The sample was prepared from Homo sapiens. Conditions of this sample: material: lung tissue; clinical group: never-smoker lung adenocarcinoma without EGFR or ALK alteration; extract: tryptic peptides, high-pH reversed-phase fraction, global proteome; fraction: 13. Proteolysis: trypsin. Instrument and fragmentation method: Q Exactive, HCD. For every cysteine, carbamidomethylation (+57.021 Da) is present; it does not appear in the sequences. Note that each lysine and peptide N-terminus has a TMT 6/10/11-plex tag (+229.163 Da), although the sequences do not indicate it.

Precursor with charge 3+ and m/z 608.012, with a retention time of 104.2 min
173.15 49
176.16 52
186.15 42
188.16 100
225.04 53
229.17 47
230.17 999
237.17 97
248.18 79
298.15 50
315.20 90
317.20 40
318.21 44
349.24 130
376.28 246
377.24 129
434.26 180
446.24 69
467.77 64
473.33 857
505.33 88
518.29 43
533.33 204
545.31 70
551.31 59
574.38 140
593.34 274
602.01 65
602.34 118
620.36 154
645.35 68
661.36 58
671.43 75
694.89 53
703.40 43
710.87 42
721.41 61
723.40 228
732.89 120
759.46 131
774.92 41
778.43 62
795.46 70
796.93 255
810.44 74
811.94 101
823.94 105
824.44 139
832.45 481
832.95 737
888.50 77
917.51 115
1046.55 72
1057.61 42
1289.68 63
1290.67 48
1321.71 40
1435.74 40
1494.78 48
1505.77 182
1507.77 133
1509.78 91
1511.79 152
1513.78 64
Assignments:
mz,ion
376.28,y1 +K
473.33,y2 +P
237.17,y2^2+
574.38,y3 +T
759.46,y5 +GQ
888.50,y6 +E
551.31,y8^2+ +GR
645.35,y10^2+ +ST
694.89,y11^2+ +V
723.40,y12^2+ +G
377.24,b1 +F
434.26,b2 +G
533.33,b3 +V
620.36,b4 +S
721.41,b5 +T
778.43,b6 +G
467.77,b7^2+ +R
703.40,b5-18
917.51,b7-17
1046.55,b8-17
349.24,a1
505.33,a3
602.01,precursor-18^3+
602.34,precursor-17^3+
230.17,intact tag
Candidates, best first:
  FGVSTGREGQTPK (prob. 99%)
Formula: C74[13C]8H134N20[15N]2O24
Monoisotopic mass: 1821.0150 Da
Bonds covered: 11 of 12
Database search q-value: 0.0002
Protein: Neuroblast differentiation-associated protein AHNAK (AHNAK, Q09666)
Protein's organism: Homo sapiens
Order not shown by the fragments: G9-Q10